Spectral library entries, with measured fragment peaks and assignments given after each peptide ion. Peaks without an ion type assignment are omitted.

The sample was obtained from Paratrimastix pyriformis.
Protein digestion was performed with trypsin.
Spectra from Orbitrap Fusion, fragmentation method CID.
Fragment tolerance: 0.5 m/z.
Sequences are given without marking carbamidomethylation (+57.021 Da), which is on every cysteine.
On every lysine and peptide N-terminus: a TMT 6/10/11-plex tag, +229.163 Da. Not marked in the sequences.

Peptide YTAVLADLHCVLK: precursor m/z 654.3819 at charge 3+
376.31 45 y1
377.29 8 y1+i
424.73 6 b6^2
443.25 35 y5^2
482.29 13 b7^2
489.33 69 y2
490.35 26 y2+i
499.98 88 y6^2
557.31 5 y7^2
565.24 7 b3
588.36 57 y3
589.36 18 y3+i
598.46 12 b9-H2O^2
607.53 69 b9^2
648.45 18 precursor-H2O^3
664.35 19 b4
665.41 5 b4+i
687.62 70 b10^2
737.09 44 b11^2
748.40 100 y4
749.44 46 y4+i
777.40 11 b5
778.51 5 b5+i
793.65 34 b12^2
848.57 9 b6
885.50 17 y5
886.50 11 y5+i
963.51 76 b7
964.62 55 b7+i
1076.66 38 b8
1077.63 27 b8+i
Reliability: 99%

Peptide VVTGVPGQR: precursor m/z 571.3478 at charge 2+
175.20 7 y1
301.34 26 a1
329.31 47 b1
400.33 5 a2
428.35 28 b2
457.28 32 y4
458.34 2 y4+i
511.34 2 b3-H2O
529.41 15 b3
556.23 4 y5
562.42 31 precursor-H2O^2
586.44 37 b4
613.38 22 y6
685.42 100 b5
686.57 8 b5+i
714.47 50 y7
813.58 98 y8
839.64 6 b7
939.67 2 a8
967.65 14 b8
Reliability: 99%

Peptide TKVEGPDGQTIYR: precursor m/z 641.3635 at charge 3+
321.21 3 y2-NH3
344.95 8 b2^2
394.45 11 b3^2
458.95 57 b4^2
487.46 15 b5^2
534.31 2 y4-H2O
552.25 3 y4
593.50 100 b7^2
621.98 5 b8^2
635.63 21 precursor-H2O^3
686.27 14 b9^2
727.77 22 b10-H2O^2 or b10-NH3^2
770.59 2 b3-NH3
784.22 12 b11-H2O^2
852.42 2 y7
874.55 10 b12^2
916.64 2 b4
949.47 4 y8
950.56 3 y8+i
1006.49 16 y9
1135.70 3 y10
Reliability: 99%

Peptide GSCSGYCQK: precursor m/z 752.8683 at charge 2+
374.20 10 b2
376.27 24 y1
504.31 17 y2
534.28 9 b3
621.09 17 b4
664.26 37 y3
678.30 16 b5
743.95 100 precursor-H2O^2
827.32 16 y4
841.32 24 b6
884.46 28 y5
971.56 33 y6
1001.33 22 b7
1129.58 28 b8
1131.58 16 y7
1218.72 18 y8
Reliability: 99%

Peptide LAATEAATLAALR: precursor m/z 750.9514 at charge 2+
315.30 25 a1
343.27 43 b1
386.30 10 a2
414.26 39 b2
485.38 33 b3
586.31 15 b4
644.23 17 y6
645.36 8 y6+i
697.37 13 b5-H2O
715.33 64 y7 or b5
742.00 64 precursor-H2O^2
786.40 71 y8 or b6
857.43 25 b7
858.59 8 b7+i
915.51 26 y9
940.44 17 b8-H2O
958.44 21 b8
1016.62 57 y10
1017.77 8 y10+i
1053.71 10 b9-H2O
1087.68 61 y11
1142.71 21 b10
1158.65 100 y12
1159.61 9 y12+i
1213.85 17 b11
Reliability: 99%

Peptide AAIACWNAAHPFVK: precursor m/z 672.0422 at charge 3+
360.45 10 y4^2
376.32 20 y1
544.52 41 b8^2
556.31 16 b4
622.41 11 y3
648.38 30 b10^2
716.22 10 b5
719.46 100 y4
720.49 43 y4+i
729.93 9 y10^2
822.37 8 y12^2
857.86 7 y13^2
1158.68 20 b9
Reliability: 99%